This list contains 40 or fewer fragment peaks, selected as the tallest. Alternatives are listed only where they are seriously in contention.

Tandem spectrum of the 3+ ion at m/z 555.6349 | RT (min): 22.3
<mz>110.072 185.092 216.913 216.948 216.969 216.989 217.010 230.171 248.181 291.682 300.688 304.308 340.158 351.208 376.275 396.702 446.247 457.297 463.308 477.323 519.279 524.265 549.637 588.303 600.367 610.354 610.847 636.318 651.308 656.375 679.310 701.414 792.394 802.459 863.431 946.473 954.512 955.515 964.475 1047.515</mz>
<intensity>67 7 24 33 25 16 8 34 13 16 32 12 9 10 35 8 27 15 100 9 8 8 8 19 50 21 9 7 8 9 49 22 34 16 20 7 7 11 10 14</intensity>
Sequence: [TMT6plex]-TMGC[Carbamidomethyl]LATTHSK[TMT6plex] [99%]
Molecular formula: C64[13C]8H123N17[15N]2O21S2; Calculated mass: 1663.8791 Da; Mass error: +2.2 ppm; Intensity explained: 63%; Source protein: 4-aminobutyrate aminotransferase, mitochondrial (Abat, P50554); Protein positions: 221-231; Taxon: Rattus norvegicus; Observed mass: 1663.883 Da; Residues whose order the peaks leave open: T1-G3
Interpreted peaks:
- y2, 463.308
- H immonium, 110.072
- y3, 600.367
- b4, 679.310
- y1, 376.275
- b5, 792.394
- cleaved tag, 230.171
- y3²⁺, 300.688
- y4, 701.414
- b6, 863.431
- y3-H2O²⁺, 291.682
- y5, 802.459
- b8-H2O, 1047.515
- y4²⁺, 351.208
- b7, 964.475
- b3, 519.279
- b7-H2O, 946.473

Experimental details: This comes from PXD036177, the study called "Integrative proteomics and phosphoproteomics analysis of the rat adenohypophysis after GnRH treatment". The sample comes from Rattus norvegicus. Digested with trypsin. Mass spectrometer Q Exactive HF, fragmentation HCD.